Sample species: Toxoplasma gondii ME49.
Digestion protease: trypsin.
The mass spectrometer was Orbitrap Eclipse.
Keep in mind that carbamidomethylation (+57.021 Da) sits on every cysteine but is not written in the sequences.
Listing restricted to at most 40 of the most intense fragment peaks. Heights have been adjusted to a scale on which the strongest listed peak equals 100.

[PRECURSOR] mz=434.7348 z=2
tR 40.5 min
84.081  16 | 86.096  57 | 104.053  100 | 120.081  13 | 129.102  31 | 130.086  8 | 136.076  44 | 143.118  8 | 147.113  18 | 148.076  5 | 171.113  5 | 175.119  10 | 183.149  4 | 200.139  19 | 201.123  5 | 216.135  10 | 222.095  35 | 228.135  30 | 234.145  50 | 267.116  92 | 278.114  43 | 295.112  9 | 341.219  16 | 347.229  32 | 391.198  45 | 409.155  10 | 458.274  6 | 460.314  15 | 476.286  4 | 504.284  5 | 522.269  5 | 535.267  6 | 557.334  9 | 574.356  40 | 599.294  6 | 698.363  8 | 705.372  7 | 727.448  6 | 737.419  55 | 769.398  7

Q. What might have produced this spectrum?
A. MYNLISK
Estimated confidence: confident, 99%
Next best: n/a

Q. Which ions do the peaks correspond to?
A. immonium K-NH3 (84.081) | immonium L/I (86.096) | immonium M (104.053) | y1-H2O (129.102) | y1-NH3 (130.086) | immonium Y (136.076) | y1 (147.113) | int. NL-CO (200.139) | int. IS (201.123) | y2-H2O (216.135) | int. NL (228.135) | y2 (234.145) | a2 (267.116) | int. YN (278.114) | b2 (295.112) | int. NLI (341.219) | y3 (347.229) | int. YNL (391.198) | b3 (409.155) | y4 (460.314) | int. YNLI (504.284) | y5-NH3 (557.334) | y5 (574.356) | y6 (737.419)

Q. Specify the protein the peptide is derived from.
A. 2-oxoglutarate dehydrogenase, mitochondrial (TGME49_244200, S8F732), residues 598 to 604.